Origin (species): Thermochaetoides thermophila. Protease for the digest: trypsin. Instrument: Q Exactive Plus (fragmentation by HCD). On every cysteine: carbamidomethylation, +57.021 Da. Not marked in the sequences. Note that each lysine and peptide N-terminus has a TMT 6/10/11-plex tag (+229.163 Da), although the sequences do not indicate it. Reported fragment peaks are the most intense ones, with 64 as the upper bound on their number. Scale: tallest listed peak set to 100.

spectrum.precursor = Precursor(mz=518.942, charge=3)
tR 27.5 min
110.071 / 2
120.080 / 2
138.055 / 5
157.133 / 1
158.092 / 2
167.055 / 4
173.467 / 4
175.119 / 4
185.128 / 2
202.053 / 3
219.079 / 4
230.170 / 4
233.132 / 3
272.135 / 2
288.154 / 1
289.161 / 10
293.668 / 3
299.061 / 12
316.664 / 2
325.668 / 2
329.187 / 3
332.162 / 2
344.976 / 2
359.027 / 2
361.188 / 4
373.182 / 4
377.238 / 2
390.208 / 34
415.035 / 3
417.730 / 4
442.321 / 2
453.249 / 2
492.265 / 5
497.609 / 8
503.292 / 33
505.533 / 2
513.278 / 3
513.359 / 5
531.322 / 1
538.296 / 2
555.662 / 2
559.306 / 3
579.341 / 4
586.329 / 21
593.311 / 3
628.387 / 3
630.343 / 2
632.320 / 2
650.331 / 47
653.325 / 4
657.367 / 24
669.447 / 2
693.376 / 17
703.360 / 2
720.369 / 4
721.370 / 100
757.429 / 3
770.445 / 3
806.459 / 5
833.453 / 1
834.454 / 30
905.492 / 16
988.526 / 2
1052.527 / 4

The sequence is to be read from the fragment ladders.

The precursor's neutral mass is 1553.804 Da, given m/z 518.942 and charge 3+.

Beginning at water plus a proton (19.018), read the y ions from the C-terminus:
y1 175.119: +156.101 = R
y ion 289.161: +114.042 = maybe N, or G + G
y ion 390.208: +101.047 = T
y ion 503.292: +113.084 = L/I
Last y ion to MH+: 1051.52 = an unread stretch

b series, N-terminal end first, starting from the mass of a proton (1.007):
b1 377.238: +376.231 = F with the terminal +229.16
b2 492.265: +115.027 = D
b3 593.311: +101.046 = T
b4 650.331: +57.020 = G
b5 721.370: +71.039 = A
b6 834.454: +113.084 = L/I
b7 905.492: +71.038 = A
b8 1052.527: +147.035 = M(+15.99)

Result: FDTGALAM(ox)LT[114.042 Da]R, incomplete where a mass is shown. L stands for leucine or isoleucine, which have the same mass.

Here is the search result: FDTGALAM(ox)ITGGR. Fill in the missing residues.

114.042: GG, 114.043 by calculation
Calculated mass 1553.807 Da; observed 1553.804 Da.

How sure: 99%
Labelled peaks:
- 175.119: y1+
- 289.161: y3+
- 390.208: y4+
- 503.292: y5+
- 325.668: y6++
- 361.188: y7++
- 417.730: y8++
- 453.249: y9++
- 377.238: b1+
- 492.265: b2+
- 593.311: b3+
- 650.331: b4+
- 721.370: b5+
- 834.454: b6+
- 905.492: b7+
- 1052.527: b8+
- 158.092: y1-NH3+
- 272.135: y3-NH3+
- 373.182: y4-NH3+
- 586.329: y6-CH4SO+
- 293.668: y6-CH4SO++
- 316.664: y6-H2O++
- 657.367: y7-CH4SO+
- 329.187: y7-CH4SO++
- 770.445: y8-CH4SO+
- 632.320: b4-H2O+
- 703.360: b5-H2O+
- 988.526: b8-CH4SO+
- 693.376: a5+
- 806.459: a6+
- 497.609: p-CH4SO+++
- 157.133: internal-AL-CO
- 185.128: internal-AL
- 219.079: internal-AM(ox)
- 332.162: internal-LAM(ox)
- 120.080: imm F
- 230.170: tag ion